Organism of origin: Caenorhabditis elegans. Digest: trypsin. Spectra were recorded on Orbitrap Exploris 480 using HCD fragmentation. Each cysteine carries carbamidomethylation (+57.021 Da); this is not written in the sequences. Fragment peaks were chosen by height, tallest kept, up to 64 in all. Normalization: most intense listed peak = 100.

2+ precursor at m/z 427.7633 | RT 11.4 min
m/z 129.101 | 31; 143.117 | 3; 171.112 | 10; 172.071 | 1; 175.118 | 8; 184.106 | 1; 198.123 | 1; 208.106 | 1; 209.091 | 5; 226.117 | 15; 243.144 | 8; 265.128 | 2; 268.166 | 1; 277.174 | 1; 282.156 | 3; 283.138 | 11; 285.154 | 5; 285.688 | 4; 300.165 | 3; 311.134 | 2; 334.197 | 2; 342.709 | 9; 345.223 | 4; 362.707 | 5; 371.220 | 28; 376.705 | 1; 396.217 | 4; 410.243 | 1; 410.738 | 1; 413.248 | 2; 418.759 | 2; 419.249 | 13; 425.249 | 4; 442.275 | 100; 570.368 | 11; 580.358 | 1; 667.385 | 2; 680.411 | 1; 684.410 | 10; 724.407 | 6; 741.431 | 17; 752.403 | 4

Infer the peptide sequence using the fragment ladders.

The 2+ precursor ion, m/z 427.7633, has neutral mass 853.512 Da.

y ladder, read from the C-terminal end, beginning with water plus a proton (19.018):
y1 175.118: +156.100 = R
y3 345.223: +170.105 = a gap that fits A + V, or G + L/I (order open)
y4 442.275: +97.052 = P
y5 570.368: +128.093 = K
y6 684.410: +114.042 = N
y7 741.431: +57.021 = G
Going from the last y ion to the whole peptide (MH+): 113.09 = L/I

b ladder as read from the N-terminus, with a proton (1.007) as the base:
b2 171.112: +170.105 = a gap that fits A + V, or G + L/I (order open)
b3 285.154: +114.042 = N
b4 413.248: +128.094 = K
b(n) 680.411: +267.163 = residues left unassigned
What is left from the last b ion to MH+ less water: 156.10 = R

Result: LGNKP[gap 170.105]R, incomplete where a mass is shown. Any L could be I.

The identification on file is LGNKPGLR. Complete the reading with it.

Gap 170.105 -> GL (170.106)
The whole peptide comes to 853.513 Da, against 853.512 measured.

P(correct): 99%
Ions assigned: 143.117 [a2], 171.112 [b2], 172.071 [int. GN], 175.118 [y1], 198.123 [b4-H2O++], 243.144 [int. NK], 268.166 [int. PGL], 277.174 [y5-NH3++], 285.154 [b3], 285.688 [y5++], 300.165 [int. GNK], 334.197 [y6-NH3++], 342.709 [y6++], 345.223 [y3], 362.707 [y7-NH3++], 371.220 [y7++], 396.217 [b4-NH3], 413.248 [b4], 418.759 [prec-H2O++], 419.249 [prec-NH3++], 425.249 [y4-NH3], 442.275 [y4], 570.368 [y5], 667.385 [y6-NH3], 680.411 [b7], 684.410 [y6], 724.407 [y7-NH3], 741.431 [y7]